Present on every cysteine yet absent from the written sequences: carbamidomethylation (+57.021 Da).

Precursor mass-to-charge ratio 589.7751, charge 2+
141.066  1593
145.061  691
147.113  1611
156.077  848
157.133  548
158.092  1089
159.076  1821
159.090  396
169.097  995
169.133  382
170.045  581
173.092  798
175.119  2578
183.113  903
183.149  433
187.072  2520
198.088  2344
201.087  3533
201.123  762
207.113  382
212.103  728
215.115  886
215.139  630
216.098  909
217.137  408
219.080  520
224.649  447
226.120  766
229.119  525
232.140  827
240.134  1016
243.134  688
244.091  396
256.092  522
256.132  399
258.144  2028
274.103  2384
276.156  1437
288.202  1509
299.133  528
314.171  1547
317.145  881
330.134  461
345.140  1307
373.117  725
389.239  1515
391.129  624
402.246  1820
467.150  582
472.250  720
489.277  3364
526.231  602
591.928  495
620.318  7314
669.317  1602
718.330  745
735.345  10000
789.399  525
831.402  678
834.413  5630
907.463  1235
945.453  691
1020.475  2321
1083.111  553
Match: ASGEVDMSGIGR - confident, 99%
PTMs: none; Elemental formula: C46H79N15O19S; Calculated mass: 1177.5397 Da; Bond coverage: 9 of 11; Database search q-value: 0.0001; Organism: Madurella mycetomatis; Order not fixed by the main ion series: A1-S2, G9-I10
What each peak is:
  141.066 b2-H2O
  145.061 int. SG
  158.092 y1-NH3
  159.076 b2
  175.119 y1
  187.072 int. GE
  198.088 b3-H2O
  201.123 int. EV-CO
  215.115 y2-NH3
  216.098 b3
  219.080 int. MS
  229.119 int. EV
  232.140 y2
  240.134 int. SGI-H2O
  256.092 int. SGE-H2O
  258.144 int. SGI
  274.103 int. SGE
  317.145 a4
  345.140 b4
  391.129 int. DMSG
  402.246 y4
  472.250 y5-NH3
  489.277 y5
  620.318 y6
  735.345 y7
  834.413 y8
  945.453 y9-H2O
  1020.475 y10

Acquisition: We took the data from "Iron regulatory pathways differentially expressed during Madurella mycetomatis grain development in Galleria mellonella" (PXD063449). Derived from Madurella mycetomatis. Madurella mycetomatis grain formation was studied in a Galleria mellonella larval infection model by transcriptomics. Sample details: strain: MM55; material: mycelia; treatment: iron limitation; time: 7 days; medium: iron-deplete yeast nitrogen base with glucose and glutamine, pH 6.5; extract: SDS lysate, FASP tryptic digest. Protein cleavage by trypsin. The instrument was Q Exactive, and the fragmentation method was HCD.